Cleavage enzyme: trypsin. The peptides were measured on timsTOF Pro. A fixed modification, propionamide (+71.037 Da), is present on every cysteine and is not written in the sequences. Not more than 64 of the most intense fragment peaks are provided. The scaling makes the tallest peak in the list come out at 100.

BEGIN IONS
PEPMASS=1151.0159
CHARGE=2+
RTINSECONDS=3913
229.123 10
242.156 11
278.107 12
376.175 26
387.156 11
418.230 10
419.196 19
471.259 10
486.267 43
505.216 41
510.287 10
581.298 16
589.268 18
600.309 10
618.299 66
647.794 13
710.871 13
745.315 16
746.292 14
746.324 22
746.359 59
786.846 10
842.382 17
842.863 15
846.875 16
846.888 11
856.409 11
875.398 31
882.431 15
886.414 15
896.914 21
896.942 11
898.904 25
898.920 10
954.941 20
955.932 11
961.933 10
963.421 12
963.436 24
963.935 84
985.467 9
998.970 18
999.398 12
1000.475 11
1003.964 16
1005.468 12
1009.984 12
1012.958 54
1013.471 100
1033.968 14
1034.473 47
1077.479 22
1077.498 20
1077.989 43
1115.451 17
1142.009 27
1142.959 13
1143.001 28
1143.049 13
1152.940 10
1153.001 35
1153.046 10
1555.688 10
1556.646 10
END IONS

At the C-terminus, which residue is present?
E, that is, glutamate.

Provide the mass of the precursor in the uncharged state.
2300.017 Da, calculated as (m/z − 1.00728) × 2.

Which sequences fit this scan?
SFPSYYTSHVQEEQIEVEE
Reliability: very strong
Competing matches: nothing close

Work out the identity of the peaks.
376.18 y3 | 387.16 internal-QEE | 419.20 b4 | 505.22 y4 | 618.30 y5 | 745.32 b6 | 746.36 y6 | 842.38 b14++ | 875.40 y7 | 898.90 b15++ | 963.44 b16++ | 1003.96 b17-H2O++ | 1012.96 b17++ | 1033.97 y17++ | 1077.48 b18++ | 1077.99 b18++ iso1 | 1142.01 p-H2O++ | 1555.69 b13

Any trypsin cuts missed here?
There are none.

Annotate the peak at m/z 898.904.
At m/z 898.904: b15++, corresponding to the first 15 residues (SFPSYYTSHVQEEQI), charge 2+.

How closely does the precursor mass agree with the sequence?
Calculated m/z: 1151.0133; error: +2.2 ppm.

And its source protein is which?
Neurofilament light polypeptide (NEFL, P07196), residues 438 to 456.